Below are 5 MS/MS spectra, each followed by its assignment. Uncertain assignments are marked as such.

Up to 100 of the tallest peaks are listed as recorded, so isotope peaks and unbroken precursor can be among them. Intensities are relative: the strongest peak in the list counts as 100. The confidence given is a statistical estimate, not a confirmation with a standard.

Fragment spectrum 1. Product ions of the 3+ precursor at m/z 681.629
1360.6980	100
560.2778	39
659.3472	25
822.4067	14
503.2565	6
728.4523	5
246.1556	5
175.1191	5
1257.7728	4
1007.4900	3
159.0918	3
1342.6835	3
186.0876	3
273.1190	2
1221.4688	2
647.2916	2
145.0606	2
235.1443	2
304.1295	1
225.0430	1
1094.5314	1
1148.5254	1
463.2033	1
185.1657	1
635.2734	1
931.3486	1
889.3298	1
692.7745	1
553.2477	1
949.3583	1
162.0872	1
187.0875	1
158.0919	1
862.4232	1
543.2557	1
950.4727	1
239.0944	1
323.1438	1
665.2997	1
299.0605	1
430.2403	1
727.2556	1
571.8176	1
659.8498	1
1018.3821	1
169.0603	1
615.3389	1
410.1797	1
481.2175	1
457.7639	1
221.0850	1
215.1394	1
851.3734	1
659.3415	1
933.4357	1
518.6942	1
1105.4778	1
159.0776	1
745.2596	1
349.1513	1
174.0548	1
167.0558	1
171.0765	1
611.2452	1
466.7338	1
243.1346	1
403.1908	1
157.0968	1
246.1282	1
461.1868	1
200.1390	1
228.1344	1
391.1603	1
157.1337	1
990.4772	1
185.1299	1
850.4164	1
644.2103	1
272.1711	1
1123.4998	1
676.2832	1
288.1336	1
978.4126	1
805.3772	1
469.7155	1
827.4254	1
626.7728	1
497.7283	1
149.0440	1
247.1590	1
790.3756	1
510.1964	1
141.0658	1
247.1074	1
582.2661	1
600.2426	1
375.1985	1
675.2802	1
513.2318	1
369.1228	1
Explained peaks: 175.1191 -> y1 +R; 246.1556 -> y2 +A; 375.1985 -> y3 +E; 503.2565 -> y5 +GA; 560.2778 -> y6 +G; 659.3472 -> y7 +V; 822.4067 -> y8 +Y; 950.4727 -> y9 +Q; 1007.4900 -> y10 +G; 1094.5314 -> y11 +S; 186.0876 -> b2 +NA; 323.1438 -> b3 +H; 949.3583 -> b8; 518.6942 -> b9^2+ +S; 1221.4688 -> b11 +GQ; 611.2452 -> b11^2+; 692.7745 -> b12^2+ +Y; 543.2557 -> y6-NH3; 805.3772 -> y8-NH3; 403.1908 -> y8-NH3^2+; 933.4357 -> y9-NH3; 466.7338 -> y9-H2O^2+; 169.0603 -> b2-NH3; 463.2033 -> b5-H3PO4; 665.2997 -> b7-H3PO4; 745.2596 -> b7-H2O; 851.3734 -> b8-H3PO4; 931.3486 -> b8-H2O; 1018.3821 -> b9-H2O; 469.7155 -> b9-H3PO4^2+; 1123.4998 -> b11-H3PO4; 158.0919 -> a2; 145.0606 -> SG internal; 157.0968 -> VG internal; 273.1190 -> SGQ internal; 288.1336 -> TW internal; 349.1513 -> GQY internal; 159.0918 -> imm W; 247.1590 -> y2 iso1
Rank 1: NAHS[Phospho]ATTWSGQYVGGAEAR
Probability correct: 0.65
Alternatives: NAHSAT[Phospho]TWSGQYVGGAEAR, probability 0.25; NAHSATT[Phospho]WSGQYVGGAEAR, probability 0.05
Localization is not certain.
Source protein: Streptavidin (P22629) | Precursor neutral mass: 2041.865 Da

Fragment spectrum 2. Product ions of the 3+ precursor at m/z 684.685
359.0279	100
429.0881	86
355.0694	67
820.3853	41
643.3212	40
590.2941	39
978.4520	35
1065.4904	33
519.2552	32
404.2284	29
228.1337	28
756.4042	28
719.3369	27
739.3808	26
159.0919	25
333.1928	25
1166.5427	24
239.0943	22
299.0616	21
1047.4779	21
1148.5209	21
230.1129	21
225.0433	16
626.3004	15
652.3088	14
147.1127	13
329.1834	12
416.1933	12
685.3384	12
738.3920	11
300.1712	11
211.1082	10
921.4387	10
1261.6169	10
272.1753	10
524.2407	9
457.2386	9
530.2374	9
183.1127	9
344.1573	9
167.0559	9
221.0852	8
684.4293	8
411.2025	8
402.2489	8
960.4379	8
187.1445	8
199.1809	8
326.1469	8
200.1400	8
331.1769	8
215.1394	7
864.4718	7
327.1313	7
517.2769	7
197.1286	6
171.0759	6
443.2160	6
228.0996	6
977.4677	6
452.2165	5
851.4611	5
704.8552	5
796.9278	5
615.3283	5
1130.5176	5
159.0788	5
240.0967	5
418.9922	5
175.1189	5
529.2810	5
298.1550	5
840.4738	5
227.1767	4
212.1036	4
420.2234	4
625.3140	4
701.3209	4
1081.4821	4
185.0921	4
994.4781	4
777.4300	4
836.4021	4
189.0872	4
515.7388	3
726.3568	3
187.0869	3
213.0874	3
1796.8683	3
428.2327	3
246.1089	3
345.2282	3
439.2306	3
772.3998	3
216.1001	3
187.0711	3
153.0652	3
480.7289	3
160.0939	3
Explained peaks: 147.1127 -> y1 +K; 404.2284 -> y3 +QE; 590.2941 -> y5 +Q[Deamidated]G; 719.3369 -> y6 +E; 960.4379 -> y9 +AGL; 480.7289 -> y9^2+; 1047.4779 -> y10 +S; 524.2407 -> y10^2+; 652.3088 -> y12^2+ +QQ; 230.1129 -> b2 +TQ; 329.1834 -> b3 +V; 439.2306 -> b8^2+; 443.2160 -> y4-H2O; 701.3209 -> y6-H2O; 515.7388 -> y10-NH3^2+; 643.3212 -> y12-H2O^2+; 212.1036 -> b2-H2O; 213.0874 -> b2-NH3; 331.1769 -> b6-NH3^2+; 216.1001 -> SAG internal; 326.1469 -> QQS-H2O internal; 344.1573 -> QQS internal
Rank 1: TQVHVLAQQSAGLEQ[Deamidated]GQEK
Probability correct: 0.75
Alternatives: TQVHVLAQQSAGLEQGQ[Deamidated]EK, probability 0.10
Localization is not certain.
Source protein: HDOD domain-containing protein (GUL26_08615, A0A6B1Y3C6) | Precursor neutral mass: 2051.033 Da

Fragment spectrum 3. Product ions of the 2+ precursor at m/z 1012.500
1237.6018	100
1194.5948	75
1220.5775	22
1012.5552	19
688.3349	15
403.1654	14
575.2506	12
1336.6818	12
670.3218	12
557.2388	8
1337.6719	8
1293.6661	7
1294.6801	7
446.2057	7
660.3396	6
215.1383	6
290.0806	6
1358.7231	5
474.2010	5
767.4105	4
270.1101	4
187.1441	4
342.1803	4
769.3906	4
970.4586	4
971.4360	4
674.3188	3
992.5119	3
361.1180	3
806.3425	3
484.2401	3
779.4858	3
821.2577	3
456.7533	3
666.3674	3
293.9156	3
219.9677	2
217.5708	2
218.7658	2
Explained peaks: 666.3674 -> y5; 970.4586 -> y8 +C[Carbamidomethyl]GS; 1237.6018 -> y11 +PAV; 1336.6818 -> y12 +V; 215.1383 -> b2 +TL; 446.2057 -> b4 +AC[Carbamidomethyl]; 575.2506 -> b5 +E; 688.3349 -> b6 +I; 1220.5775 -> y11-NH3; 660.3396 -> y12-NH3^2+; 557.2388 -> b5-H2O; 670.3218 -> b6-H2O; 769.3906 -> b7-H2O; 187.1441 -> a2; 290.0806 -> C[Carbamidomethyl]E internal; 361.1180 -> AC[Carbamidomethyl]E internal; 403.1654 -> C[Carbamidomethyl]EI internal; 474.2010 -> LAC[Carbamidomethyl]E internal; 1337.6719 -> y12 iso1
Rank 1: TLAC[Carbamidomethyl]EIVPAVC[Carbamidomethyl]GSSFK[Carbamyl]NK
Probability correct: 0.35
Precursor neutral mass: 2022.985 Da

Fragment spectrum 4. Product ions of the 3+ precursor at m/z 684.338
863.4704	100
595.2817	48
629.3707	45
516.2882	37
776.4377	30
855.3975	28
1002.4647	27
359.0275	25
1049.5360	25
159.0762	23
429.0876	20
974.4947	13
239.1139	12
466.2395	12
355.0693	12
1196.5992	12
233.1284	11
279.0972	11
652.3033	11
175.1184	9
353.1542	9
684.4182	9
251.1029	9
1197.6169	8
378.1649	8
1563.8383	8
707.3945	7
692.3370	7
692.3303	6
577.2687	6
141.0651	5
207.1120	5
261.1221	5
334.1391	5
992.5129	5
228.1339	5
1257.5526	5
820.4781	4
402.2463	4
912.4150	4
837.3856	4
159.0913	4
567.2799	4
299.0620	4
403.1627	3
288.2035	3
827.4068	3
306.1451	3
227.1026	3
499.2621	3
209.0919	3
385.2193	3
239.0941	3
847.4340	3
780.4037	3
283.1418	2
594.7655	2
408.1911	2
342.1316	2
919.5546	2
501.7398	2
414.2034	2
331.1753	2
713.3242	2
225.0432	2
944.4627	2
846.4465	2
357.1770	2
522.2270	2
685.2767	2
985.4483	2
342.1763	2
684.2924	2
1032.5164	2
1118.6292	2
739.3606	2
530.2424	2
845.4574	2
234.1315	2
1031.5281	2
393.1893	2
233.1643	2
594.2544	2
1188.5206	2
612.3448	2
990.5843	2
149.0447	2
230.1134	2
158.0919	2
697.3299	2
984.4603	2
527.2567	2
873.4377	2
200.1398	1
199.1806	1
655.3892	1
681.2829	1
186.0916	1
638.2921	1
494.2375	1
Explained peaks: 175.1184 -> y1 +R; 288.2035 -> y2 +L; 402.2463 -> y3 +N; 516.2882 -> y4 +N; 629.3707 -> y5 +I; 776.4377 -> y6 +F; 863.4704 -> y7 +S; 1049.5360 -> y8 +E[Carbamidomethyl]; 1196.5992 -> y9 +F; 239.1139 -> b2 +TH; 353.1542 -> b3 +N; 466.2395 -> b4 +L; 595.2817 -> b5 +E; 692.3370 -> b6 +P; 855.3975 -> b7 +Y; 1002.4647 -> b8 +F; 501.7398 -> b8^2+; 1188.5206 -> b9 +E[Carbamidomethyl]; 594.7655 -> b9^2+; 638.2921 -> b10^2+ +S; 158.0919 -> y1-NH3; 385.2193 -> y3-NH3; 499.2621 -> y4-NH3; 612.3448 -> y5-NH3; 845.4574 -> y7-H2O; 846.4465 -> y7-NH3; 1031.5281 -> y8-H2O; 1032.5164 -> y8-NH3; 577.2687 -> b5-H2O; 837.3856 -> b7-H2O; 984.4603 -> b8-H2O; 985.4483 -> b8-NH3; 1257.5526 -> b10-H2O; 567.2799 -> a5; 827.4068 -> a7; 200.1398 -> NL-CO internal; 209.0919 -> EP-H2O internal; 227.1026 -> EP internal; 228.1339 -> NL internal; 233.1284 -> PY-CO internal; 261.1221 -> PY internal; 306.1451 -> FE[Carbamidomethyl]-CO internal; 334.1391 -> FE[Carbamidomethyl] internal; 342.1763 -> INN internal; 357.1770 -> NLE internal; 408.1911 -> PYF internal; 494.2375 -> HNLE internal; 594.2544 -> PYFE[Carbamidomethyl] internal; 681.2829 -> PYFE[Carbamidomethyl]S internal; 234.1315 -> PY-CO internal iso1; 1197.6169 -> y9 iso1
Rank 1: THNLEPYFE[Carbamidomethyl]SFINNLR
Probability correct: 0.90
Theoretical neutral mass: 2049.9908 Da | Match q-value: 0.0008 | Source protein: Keratin, type II cytoskeletal 1 (KRT1, P04264) | Precursor neutral mass: 2049.992 Da | Order not fixed by the main ion series: T1-H2

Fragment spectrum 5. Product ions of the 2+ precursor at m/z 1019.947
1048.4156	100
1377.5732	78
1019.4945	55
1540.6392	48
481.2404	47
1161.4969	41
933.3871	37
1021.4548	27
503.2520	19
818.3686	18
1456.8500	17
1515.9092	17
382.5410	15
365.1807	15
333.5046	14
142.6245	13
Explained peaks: 503.2520 -> y4; 818.3686 -> y7 +AED; 933.3871 -> y8 +D; 1048.4156 -> y9 +N[Deamidated]; 1161.4969 -> y10 +L; 1377.5732 -> y12 +SE; 1540.6392 -> y13 +Y; 481.2404 -> b5-H2O
Rank 1: EIANAYSELN[Deamidated]DAEDQAER
Probability correct: 0.90
Theoretical neutral mass: 2037.8763 Da | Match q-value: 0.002 | Source protein: Lysine--tRNA ligase (lysS, Q9HXU0) | Precursor neutral mass: 2037.879 Da | Order not fixed by the main ion series: E1-A5, S7-E8, A12-D14, Q15-R18

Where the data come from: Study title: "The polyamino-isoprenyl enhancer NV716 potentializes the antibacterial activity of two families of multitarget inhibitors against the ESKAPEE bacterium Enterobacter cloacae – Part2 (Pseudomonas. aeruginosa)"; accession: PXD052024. The biological source of the sample is Pseudomonas aeruginosa BWHPSA046. Protease: trypsin. Instrument used: Q Exactive Plus. Where isotope peaks gave a fragment's charge, it was converted to its singly charged m/z.